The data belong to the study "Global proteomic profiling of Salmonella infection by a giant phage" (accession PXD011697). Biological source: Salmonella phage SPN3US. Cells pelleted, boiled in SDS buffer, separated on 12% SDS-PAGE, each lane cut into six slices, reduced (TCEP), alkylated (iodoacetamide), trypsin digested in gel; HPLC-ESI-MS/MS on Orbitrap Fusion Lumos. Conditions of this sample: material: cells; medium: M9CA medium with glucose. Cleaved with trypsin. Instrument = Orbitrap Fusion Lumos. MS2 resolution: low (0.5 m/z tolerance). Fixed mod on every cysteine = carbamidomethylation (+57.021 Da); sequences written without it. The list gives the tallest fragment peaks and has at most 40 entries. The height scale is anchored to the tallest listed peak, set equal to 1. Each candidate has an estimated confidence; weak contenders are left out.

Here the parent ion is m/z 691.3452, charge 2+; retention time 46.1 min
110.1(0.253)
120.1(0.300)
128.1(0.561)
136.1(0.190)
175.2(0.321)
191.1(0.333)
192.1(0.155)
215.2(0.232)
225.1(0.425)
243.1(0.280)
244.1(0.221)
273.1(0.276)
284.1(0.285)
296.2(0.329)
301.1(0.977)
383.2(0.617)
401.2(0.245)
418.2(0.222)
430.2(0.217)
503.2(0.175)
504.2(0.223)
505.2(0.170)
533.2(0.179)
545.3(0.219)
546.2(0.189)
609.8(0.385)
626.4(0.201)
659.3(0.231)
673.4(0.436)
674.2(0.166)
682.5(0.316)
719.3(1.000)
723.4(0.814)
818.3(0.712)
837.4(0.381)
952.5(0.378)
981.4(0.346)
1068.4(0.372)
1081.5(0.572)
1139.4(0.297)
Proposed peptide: YHEDNPPALAVR
Match confidence: 99%
PTMs: none; Precursor mass error: -2.0 ppm; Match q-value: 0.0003; Precursor neutral mass: 1380.676 Da; Order taken from the database: P7-V11
Interpreted peaks:
ion	m/z
b2	301.1
y7	723.4
y10	1081.5
y11 2+	609.8
y8	837.4
y9	952.5
y1	175.2
parent-H2O 2+	682.5
b2-NH3	284.1
a2	273.1
immonium H	110.1
b5	659.3
b4	545.3
b3	430.2
y6	626.4